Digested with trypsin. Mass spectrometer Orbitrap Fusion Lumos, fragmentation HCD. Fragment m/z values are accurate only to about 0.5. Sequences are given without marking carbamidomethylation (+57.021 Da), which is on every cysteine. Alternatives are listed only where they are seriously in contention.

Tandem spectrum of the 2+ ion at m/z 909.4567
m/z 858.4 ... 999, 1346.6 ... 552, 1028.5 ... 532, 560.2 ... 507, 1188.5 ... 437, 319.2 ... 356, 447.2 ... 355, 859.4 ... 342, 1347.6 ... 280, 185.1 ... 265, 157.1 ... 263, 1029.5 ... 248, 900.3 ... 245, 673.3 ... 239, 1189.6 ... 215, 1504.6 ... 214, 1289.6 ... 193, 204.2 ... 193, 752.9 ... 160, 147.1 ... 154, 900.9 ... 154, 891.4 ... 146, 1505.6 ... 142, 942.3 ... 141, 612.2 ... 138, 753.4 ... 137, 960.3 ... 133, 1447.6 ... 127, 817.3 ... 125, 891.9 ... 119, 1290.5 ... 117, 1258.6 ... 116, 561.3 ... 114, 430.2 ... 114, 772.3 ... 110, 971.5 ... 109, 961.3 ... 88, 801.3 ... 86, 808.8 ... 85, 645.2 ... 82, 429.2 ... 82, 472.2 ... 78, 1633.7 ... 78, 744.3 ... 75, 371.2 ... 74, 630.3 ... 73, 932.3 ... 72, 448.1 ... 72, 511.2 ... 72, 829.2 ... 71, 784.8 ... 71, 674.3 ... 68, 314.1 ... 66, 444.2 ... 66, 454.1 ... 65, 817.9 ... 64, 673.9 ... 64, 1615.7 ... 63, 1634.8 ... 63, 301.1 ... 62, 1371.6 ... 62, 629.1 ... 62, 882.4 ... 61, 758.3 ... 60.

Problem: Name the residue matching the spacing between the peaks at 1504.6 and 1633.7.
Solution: The step is 129.1; glutamate (E) has residue mass 129.0 and matches it.

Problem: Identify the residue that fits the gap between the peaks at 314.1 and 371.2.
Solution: A gap of 57.1 fits glycine (G), residue mass 57.0.

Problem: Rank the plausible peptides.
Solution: ALEGTGTCGIGQILQDGK
Confidence: 0.99

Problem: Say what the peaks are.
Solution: [(147.1, "y1"), (157.1, "a2"), (185.1, "b2"), (204.2, "y2"), (301.1, "y3-18"), (314.1, "b3"), (319.2, "y3"), (371.2, "b4"), (429.2, "y4-18"), (444.2, "a5"), (447.2, "y4"), (448.1, "y4 isotope"), (454.1, "b5-18"), (472.2, "b5"), (511.2, "b6-18"), (560.2, "y5"), (561.3, "y5 isotope"), (612.2, "b7-18"), (630.3, "b7"), (645.2, "y12^2+"), (673.3, "y6"), (673.9, "y13^2+"), (752.9, "y15^2+"), (772.3, "b8-18"), (801.3, "y7"), (817.3, "y16^2+"), (829.2, "b9-18"), (858.4, "y8"), (859.4, "y8 isotope"), (900.3, "p-18^2+"), (932.3, "a10"), (942.3, "b10-18"), (960.3, "b10"), (961.3, "b10 isotope"), (971.5, "y9"), (1028.5, "y10"), (1029.5, "y10 isotope"), (1188.5, "y11"), (1189.6, "y11 isotope"), (1258.6, "b13"), (1289.6, "y12"), (1290.5, "y12 isotope"), (1346.6, "y13"), (1347.6, "y13 isotope"), (1371.6, "b14"), (1447.6, "y14"), (1504.6, "y15"), (1505.6, "y15 isotope"), (1615.7, "y16-18"), (1633.7, "y16"), (1634.8, "y16 isotope")]

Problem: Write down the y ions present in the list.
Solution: y1, y2, y3, y4, y5, y6, y7, y8, y9, y10, y11, y12, y13, y14, y15 and y16.

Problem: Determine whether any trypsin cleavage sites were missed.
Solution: Missed cleavages: none.

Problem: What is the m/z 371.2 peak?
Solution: The signal at m/z 371.2 corresponds to b4, namely the first 4 residues (ALEG), charge 1+.

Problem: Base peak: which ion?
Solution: Ion y8 is the peak at m/z 858.4: the last 8 residues (GQILQDGK), charge 1+.